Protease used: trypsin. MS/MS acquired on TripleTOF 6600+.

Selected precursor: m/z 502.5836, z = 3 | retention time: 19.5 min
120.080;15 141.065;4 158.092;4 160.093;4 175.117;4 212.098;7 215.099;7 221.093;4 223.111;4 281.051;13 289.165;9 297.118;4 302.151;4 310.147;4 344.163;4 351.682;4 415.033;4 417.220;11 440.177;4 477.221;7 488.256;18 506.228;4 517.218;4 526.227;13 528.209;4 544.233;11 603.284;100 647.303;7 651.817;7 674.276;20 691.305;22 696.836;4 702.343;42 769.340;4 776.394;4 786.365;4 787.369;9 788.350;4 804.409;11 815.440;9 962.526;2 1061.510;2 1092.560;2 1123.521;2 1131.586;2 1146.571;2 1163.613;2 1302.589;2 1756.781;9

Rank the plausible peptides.
NAGTAEFLVDAQNR
Assignment confidence: very strong
Runners-up: none close

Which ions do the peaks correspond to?
120.08: Imm-F
158.09: a2
175.12: y1
289.17: y2
302.15: y5²⁺
344.16: b4
351.68: y6²⁺
417.22: y3
488.26: y4
526.23: b6-H2O
544.23: b6
603.28: y5
651.82: y12-H2O²⁺
674.28: b7-NH3
691.31: b7
702.34: y6
786.37: b8-H2O
787.37: b8-NH3
815.44: y7

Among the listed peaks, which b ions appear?
b4, b6 and b7.